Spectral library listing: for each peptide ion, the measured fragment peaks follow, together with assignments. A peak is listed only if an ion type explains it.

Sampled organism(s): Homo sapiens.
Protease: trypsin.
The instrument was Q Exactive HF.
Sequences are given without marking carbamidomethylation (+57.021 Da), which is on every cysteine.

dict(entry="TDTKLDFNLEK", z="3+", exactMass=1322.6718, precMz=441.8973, masses=[102.055,120.081,129.102,130.087,147.113,189.087,217.081,262.118,276.155,389.240,503.781,650.351,765.379,878.463], heights=[42,1000,575,139,140,64,48,61,68,48,46,64,127,130], assignment=["imm. E","imm. F","y1-18","y1-17","y1","a2","b2","internal FN","y2","y3","y8^2+","y5","y6","y7"])
Confidence: near certain